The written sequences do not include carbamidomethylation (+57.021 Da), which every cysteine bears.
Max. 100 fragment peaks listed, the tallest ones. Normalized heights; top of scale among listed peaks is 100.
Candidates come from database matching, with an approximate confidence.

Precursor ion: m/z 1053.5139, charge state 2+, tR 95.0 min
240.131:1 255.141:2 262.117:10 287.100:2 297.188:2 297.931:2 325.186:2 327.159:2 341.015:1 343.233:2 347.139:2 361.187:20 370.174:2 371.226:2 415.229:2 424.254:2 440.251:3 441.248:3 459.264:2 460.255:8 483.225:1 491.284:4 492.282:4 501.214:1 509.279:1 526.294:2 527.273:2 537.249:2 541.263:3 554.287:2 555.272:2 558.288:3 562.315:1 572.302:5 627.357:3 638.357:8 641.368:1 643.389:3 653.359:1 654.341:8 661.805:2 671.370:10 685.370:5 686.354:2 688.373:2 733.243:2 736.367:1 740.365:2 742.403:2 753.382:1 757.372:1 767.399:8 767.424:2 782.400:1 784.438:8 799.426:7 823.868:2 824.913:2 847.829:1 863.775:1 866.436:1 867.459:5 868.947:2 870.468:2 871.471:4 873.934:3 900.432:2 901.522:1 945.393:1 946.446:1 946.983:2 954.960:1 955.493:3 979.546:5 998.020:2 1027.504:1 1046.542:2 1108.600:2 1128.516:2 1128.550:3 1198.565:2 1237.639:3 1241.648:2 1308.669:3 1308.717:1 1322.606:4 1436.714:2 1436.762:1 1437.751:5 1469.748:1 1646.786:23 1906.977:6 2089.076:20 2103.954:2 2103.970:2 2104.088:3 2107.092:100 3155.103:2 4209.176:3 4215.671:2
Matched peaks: 736.367 y6+ | 1322.606 y10+ | 661.805 y10++ | 262.117 b2+ | 361.187 b3+ | 460.255 b4+ | 685.370 b7+ | 784.438 b8+ | 1646.786 b14+ | 255.141 y2-NH3+ | 325.186 int(VPGA)
Interpretation: NFVVPGAVPYYYEFTSPR 90%
Formula: C102H140N22O27; Error: -6.0 ppm; Matched intensity: 20%; Cleavages seen: 7 of 17; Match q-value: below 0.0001
Apparently also in the isolation window: ISGLSNVQAEELVEFSSGIK/2 at m/z 1054.05, with 371.226 b4+ | 491.284 y5+ | 572.302 b6+ | 671.370 b7+ | 799.426 b8+ | 870.468 b9+ | 979.546 y9+ | 1128.550 b11+ | 1237.639 y11+ | 1308.669 y12+ | 1469.748 b14+ | 1906.977 y18+

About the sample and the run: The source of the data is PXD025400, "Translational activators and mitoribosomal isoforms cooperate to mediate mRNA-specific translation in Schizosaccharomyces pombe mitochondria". This sample is of Schizosaccharomyces pombe 927 origin. Anti-cMyc immunoprecipitation from mitochondria (Mg2+), short SDS-PAGE migration, Coomassie staining, in-gel trypsin digestion; nanoElute C18 Aurora column 100 min gradient, timsTOF Pro PASEF DDA, m/z 100-1700. Recorded for this sample: material: mitochondria; extract: anti-cMyc immunoprecipitate. Enzyme used for proteolysis: trypsin. Instrument for these spectra: timsTOF Pro.